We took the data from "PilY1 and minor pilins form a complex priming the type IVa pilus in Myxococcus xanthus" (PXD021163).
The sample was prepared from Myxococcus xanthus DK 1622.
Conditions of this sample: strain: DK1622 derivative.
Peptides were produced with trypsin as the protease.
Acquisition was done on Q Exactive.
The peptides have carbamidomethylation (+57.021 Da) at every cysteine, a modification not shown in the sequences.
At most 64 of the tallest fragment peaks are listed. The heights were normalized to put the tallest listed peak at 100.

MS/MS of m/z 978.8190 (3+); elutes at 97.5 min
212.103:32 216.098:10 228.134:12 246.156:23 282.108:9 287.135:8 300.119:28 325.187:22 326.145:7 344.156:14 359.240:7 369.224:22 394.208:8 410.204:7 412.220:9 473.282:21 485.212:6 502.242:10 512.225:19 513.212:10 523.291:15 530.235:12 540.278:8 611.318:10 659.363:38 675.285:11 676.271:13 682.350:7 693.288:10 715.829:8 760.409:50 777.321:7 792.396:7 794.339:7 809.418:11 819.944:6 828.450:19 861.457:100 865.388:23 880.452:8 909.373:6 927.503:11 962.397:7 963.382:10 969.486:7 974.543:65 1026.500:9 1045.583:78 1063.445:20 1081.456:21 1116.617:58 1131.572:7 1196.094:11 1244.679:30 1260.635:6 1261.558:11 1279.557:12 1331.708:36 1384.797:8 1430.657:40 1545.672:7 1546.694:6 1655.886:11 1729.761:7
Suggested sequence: AGNTWYTDATPTPNLSQAALTTWNIAR - high
Modified residues: none
Calculated mass: 2933.4308 Da
Error: +1.5 ppm
Explained intensity: 77%
Backbone bonds with an ion: 17 of 26
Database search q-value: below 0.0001
Precursor neutral mass: 2933.435 Da
Annotation: 861.457: y7 | 1045.583: y9 | 974.543: y8 | 1116.617: y10 | 760.409: y6 | 659.363: y5 | 1331.708: y12 | 212.103: internal PN | 1244.679: y11 | 246.156: y2 | 325.187: internal PNL | 473.282: y4 | 1081.456: b10 | 1063.445: b10-H2O | 828.450: y15(2+) | 512.225: b5-H2O | 523.291: y9(2+) | 344.156: b4 | 676.271: b6-NH3 | 530.235: b5 | 228.134: internal NL | 1279.557: b12 | 1261.558: b12-H2O | 675.285: b6-H2O | 927.503: y17(2+) | 1655.886: y15 | 513.212: b5-NH3 | 963.382: b9-NH3 | 216.098: internal NT | 611.318: internal PNLSQA | 502.242: a5 | 412.220: internal PNLS | 540.278: internal PNLSQ | 287.135: internal SQA | 326.145: b4-H2O | 962.397: b9-H2O | 359.240: y3 | 410.204: internal PTPN | 777.321: b7-NH3 | 794.339: b7 | 909.373: b8